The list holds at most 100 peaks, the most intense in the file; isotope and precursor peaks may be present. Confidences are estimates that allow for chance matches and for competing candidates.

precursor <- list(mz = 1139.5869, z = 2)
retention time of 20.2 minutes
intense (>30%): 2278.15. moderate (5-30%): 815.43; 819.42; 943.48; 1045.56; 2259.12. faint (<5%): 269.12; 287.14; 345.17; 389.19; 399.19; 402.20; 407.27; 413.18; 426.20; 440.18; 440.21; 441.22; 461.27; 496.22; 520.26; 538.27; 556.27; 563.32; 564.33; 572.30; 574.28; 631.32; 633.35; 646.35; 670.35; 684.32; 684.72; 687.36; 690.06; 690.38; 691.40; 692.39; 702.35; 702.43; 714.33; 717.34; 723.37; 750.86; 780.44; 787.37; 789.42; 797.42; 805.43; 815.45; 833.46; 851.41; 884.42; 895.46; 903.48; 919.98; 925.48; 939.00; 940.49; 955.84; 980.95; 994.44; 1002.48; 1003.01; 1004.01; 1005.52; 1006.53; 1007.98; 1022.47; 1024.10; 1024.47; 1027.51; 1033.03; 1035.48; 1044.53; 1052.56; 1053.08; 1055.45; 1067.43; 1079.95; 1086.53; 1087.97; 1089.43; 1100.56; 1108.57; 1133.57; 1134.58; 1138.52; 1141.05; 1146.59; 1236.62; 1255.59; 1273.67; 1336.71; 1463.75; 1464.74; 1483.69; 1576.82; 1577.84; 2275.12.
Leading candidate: SSVQATQLQTTQSVEGATGSAVK
Match probability: 99%
Elemental formula: C93H160N28O38 | Theoretical neutral mass: 2277.1448 Da | Mass error: +6.3 ppm | Intensity explained: 62% | Backbone bonds with an ion: 13 of 22 | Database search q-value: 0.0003 | Neutral mass: 2277.159 Da | Specificity: one end was not made by the enzyme | Order taken from the database: A5-T6, S13-V14, G16-T18, G19-K23
What each peak is:
ion	m/z
int GATG	287.14
b4+	402.20
y5+	461.27
b6-H2O+	556.27
b6+	574.28
b7-H2O+	684.32
y8+	690.38
y15-H2O++	723.37
b8-H2O+	797.42
b8+	815.43
y9+	819.42
b9-H2O+	925.48
y19++	939.00
b9+	943.48
y20++	1003.01
y11+	1005.52
b10-NH3+	1027.51
b10+	1044.53
y21++	1052.56
y12+	1133.57
y15+	1463.75
y15+ isotope	1464.74
y16+	1576.82
precursor+	2278.15

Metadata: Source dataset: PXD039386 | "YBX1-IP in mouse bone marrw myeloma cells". The material is from Mus musculus. Experimental condition: material: bone marrow myeloma cells; treatment: immunoprecipitation with anti-YBX1 antibody; extract: YBX1 immunoprecipitate, in-gel trypsin digest. For digestion, trypsin was used. Spectra were acquired by CID fragmentation; the instrument was Q Exactive HF.